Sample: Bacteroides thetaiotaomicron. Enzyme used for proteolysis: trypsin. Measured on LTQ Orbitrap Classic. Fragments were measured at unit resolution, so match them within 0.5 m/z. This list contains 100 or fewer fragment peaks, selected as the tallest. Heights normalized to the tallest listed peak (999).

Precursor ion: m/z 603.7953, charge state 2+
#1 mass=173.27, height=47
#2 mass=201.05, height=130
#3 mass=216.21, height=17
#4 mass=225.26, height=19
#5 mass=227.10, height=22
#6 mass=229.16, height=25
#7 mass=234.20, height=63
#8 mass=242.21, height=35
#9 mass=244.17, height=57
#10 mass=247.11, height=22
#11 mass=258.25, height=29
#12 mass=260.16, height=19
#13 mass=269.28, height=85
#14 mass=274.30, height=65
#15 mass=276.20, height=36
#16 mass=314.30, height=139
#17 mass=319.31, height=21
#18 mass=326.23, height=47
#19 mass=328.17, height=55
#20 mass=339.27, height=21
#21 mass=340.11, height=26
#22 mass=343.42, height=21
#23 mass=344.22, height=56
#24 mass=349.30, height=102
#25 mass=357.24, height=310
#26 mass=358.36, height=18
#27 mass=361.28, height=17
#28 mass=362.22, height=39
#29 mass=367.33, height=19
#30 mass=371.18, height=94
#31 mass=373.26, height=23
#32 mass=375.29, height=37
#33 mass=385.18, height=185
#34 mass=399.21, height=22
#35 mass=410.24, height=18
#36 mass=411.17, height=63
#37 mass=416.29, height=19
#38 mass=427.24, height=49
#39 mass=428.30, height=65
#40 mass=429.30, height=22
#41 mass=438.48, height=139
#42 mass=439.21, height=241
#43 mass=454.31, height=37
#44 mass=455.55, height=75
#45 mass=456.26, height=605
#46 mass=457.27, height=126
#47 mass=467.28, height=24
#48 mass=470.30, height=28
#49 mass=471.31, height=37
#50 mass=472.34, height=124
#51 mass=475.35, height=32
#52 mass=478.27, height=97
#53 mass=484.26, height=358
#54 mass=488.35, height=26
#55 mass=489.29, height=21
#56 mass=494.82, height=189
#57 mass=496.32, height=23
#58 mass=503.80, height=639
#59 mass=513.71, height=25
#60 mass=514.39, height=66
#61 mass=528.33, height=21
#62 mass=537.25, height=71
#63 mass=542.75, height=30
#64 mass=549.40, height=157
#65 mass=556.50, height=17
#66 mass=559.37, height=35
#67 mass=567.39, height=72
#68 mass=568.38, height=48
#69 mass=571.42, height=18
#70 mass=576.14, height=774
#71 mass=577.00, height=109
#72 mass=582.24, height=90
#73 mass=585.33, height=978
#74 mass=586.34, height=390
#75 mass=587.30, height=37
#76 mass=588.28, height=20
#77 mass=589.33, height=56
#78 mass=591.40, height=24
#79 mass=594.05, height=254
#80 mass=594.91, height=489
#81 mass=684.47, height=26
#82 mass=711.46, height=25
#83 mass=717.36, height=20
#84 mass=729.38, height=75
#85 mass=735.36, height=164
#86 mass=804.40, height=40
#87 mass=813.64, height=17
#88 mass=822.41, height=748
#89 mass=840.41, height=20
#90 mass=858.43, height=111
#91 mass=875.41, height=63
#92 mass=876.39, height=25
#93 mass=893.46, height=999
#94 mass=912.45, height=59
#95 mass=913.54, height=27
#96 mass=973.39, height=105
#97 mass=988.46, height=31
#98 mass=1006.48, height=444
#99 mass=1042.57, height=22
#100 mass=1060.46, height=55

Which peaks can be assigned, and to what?
234.20 → y2
349.30 → y3
478.27 → y4
735.36 → y6
822.41 → y7
893.46 → y8
1006.48 → y9
503.80 → y9++
201.05 → b2
314.30 → b3
385.18 → b4
472.34 → b5
729.38 → b7
858.43 → b8
973.39 → b9
1060.46 → b10
216.21 → y2-H2O
589.33 → y5-H2O
717.36 → y6-H2O
804.40 → y7-H2O
875.41 → y8-H2O
988.46 → y9-H2O
494.82 → y9-H2O++
454.31 → b5-H2O
711.46 → b7-H2O
840.41 → b8-H2O
1042.57 → b10-H2O
357.24 → a4
594.91 → precursor-H2O++

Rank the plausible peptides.
SLIASQEEDSK
Probability correct: 0.99

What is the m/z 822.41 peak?
m/z 822.41 is assigned as y7, that is, the last 7 residues (SQEEDSK), charge 1+.

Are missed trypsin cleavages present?
No missed sites.

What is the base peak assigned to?
It is y8 at m/z 893.46: the last 8 residues (ASQEEDSK), charge 1+.

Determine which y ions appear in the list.
y2, y3, y4, y6, y7, y8 and y9.